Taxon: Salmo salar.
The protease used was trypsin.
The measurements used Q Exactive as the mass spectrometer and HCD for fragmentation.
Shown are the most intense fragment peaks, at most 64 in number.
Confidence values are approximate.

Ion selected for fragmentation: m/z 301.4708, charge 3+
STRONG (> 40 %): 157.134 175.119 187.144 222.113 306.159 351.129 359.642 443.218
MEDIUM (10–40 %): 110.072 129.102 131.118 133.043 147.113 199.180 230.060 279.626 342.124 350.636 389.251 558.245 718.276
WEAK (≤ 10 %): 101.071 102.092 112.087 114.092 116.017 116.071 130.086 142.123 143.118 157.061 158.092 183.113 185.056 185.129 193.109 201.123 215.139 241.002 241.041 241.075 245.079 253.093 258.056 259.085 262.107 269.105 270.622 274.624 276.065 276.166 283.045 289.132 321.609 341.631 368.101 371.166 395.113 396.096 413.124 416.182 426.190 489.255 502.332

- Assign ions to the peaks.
  y1 at 175.119; y2 at 306.159; y3 at 443.218; y3^2 at 222.113; y4 at 558.245; y4^2 at 279.626; y5 at 718.276; y5^2 at 359.642; y6^2 at 416.182; b2 at 185.129; y1-NH3 at 158.092; y2-NH3 at 289.132; y3-NH3 at 426.190; y4-H2O^2 at 270.622; y5-H2O^2 at 350.636; y5-NH3^2 at 351.129; a2 at 157.134; internal DH at 253.093; internal HM at 269.105; internal C[Carbamidomethyl]D at 276.065; internal C[Carbamidomethyl]DH at 413.124; Imm-H at 110.072; Imm-R-NH3 at 112.087; Imm-C(cam) at 133.043

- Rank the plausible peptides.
  AIC[Carbamidomethyl]DHMR (secure)

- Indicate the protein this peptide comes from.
  Malate dehydrogenase (LOC106585868, A0A1S3PK89), residues 266 to 272; it is shared, with other genes numbering 2.